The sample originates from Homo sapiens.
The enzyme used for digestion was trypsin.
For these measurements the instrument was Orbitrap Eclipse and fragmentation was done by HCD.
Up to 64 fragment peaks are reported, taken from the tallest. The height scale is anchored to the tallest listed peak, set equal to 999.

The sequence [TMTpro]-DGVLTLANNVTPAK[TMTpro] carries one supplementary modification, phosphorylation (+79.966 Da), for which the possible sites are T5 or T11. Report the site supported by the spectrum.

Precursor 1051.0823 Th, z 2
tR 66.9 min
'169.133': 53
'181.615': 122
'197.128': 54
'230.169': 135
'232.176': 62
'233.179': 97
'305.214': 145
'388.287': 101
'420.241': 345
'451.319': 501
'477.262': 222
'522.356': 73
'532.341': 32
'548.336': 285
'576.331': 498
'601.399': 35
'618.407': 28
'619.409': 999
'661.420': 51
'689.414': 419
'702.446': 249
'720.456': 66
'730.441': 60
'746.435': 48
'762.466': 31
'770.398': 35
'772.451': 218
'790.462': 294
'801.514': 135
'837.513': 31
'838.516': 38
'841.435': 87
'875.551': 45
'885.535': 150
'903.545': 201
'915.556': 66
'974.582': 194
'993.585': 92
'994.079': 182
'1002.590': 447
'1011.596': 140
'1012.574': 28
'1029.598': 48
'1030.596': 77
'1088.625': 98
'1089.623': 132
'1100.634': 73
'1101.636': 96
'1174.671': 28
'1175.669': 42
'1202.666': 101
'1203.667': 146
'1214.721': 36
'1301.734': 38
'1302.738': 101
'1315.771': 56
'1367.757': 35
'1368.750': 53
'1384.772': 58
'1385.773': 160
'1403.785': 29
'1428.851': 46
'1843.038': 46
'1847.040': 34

Site = T11; peptide = [TMTpro]-DGVLTLANNVT[Phospho]PAK[TMTpro]. The fragment evidence, b5 at 790.462, b6 at 903.545 and b7 at 974.582, agrees with T11 but not with T5.

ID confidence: secure, 99%
Peak assignments:
mz,ion
619.41,y3
451.32,y1
576.33,b3
689.41,b4
420.24,b1
790.46,b5
548.34,a3
702.45,y4-H3PO4
477.26,b2
772.45,b5-H2O
903.55,b6
974.58,b7
885.54,b6-H2O
1203.67,b9 13C
305.21,tag ion
801.51,y5-H3PO4
1089.62,b8 13C
1202.67,b9
1088.63,b8
1101.64,y8-H3PO4 13C
1100.63,y8-H3PO4
522.36,y2
915.56,y6-H3PO4
1384.77,b11-H3PO4
661.42,a4
1029.60,y7-H3PO4
875.55,a6
1301.73,b10
601.40,y3-H2O
762.47,a5
1174.67,a9